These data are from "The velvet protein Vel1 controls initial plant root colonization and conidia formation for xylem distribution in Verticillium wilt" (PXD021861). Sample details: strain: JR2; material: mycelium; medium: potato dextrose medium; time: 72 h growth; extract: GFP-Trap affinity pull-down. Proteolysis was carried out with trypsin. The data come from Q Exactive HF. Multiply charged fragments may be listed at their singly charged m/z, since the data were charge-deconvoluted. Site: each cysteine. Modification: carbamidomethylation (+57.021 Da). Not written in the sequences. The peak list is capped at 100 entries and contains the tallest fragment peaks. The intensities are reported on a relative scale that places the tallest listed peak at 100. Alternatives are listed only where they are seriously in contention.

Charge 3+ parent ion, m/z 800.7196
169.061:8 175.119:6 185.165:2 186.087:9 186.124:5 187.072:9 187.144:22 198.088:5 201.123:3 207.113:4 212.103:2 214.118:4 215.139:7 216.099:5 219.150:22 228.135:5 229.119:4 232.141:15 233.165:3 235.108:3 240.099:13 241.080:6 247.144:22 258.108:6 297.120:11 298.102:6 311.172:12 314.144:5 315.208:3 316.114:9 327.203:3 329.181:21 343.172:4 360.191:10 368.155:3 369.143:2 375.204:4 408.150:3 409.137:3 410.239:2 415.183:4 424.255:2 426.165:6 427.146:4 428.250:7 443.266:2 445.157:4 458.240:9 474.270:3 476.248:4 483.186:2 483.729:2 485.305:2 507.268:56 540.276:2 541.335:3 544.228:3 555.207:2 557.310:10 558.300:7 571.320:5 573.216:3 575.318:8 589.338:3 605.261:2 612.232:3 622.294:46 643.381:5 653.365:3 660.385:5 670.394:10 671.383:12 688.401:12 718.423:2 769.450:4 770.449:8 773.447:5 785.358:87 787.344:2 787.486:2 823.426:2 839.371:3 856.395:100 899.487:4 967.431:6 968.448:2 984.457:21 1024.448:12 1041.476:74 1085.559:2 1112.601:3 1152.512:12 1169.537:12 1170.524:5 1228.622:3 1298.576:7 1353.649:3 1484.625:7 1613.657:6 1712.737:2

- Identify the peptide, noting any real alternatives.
  VFLNTIVEGEEQGQAYDFQGR
ID confidence: very strong

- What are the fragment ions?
  856.40 -> y7, 785.36 -> y6, 1041.48 -> y9, 507.27 -> y4, 622.29 -> y5, 187.14 -> int TI-CO, 219.15 -> a2, 247.14 -> b2, 984.46 -> y8, 329.18 -> int LNT, 232.14 -> y2, 240.10 -> int EQ-H2O, 1152.51 -> y10-NH3, 671.38 -> b6-NH3, 311.17 -> int LNT-H2O, 688.40 -> b6, 1024.45 -> y9-NH3, 1169.54 -> y10, 670.39 -> b6-H2O, 557.31 -> b5-H2O, 316.11 -> int EGE, 187.07 -> int EG, 186.09 -> int QG, 575.32 -> b5, 770.45 -> b7-NH3, 169.06 -> int EG-H2O, 1298.58 -> y11, 1484.63 -> y13, 428.25 -> int NTIV, 215.14 -> int TI, 258.11 -> int EQ, 967.43 -> y8-NH3, 426.17 -> int YDF, 298.10 -> int EGE-H2O, 175.12 -> y1, 198.09 -> int NT-H2O, 314.14 -> int QGQ, 228.14 -> int LN, 216.10 -> int NT, 229.12 -> int VE, 445.16 -> int EGEE, 343.17 -> y3-NH3, 899.49 -> b8-NH3, 476.25 -> int FLNT, 375.20 -> int FLN, 207.11 -> int AY-CO, 415.18 -> int VEGE, 235.11 -> int AY, 839.37 -> y7-NH3, 201.12 -> int VE-CO, 474.27 -> b4, 483.73 -> y8-H2O^2, 1712.74 -> y15, 1085.56 -> b10-NH3, 605.26 -> y5-NH3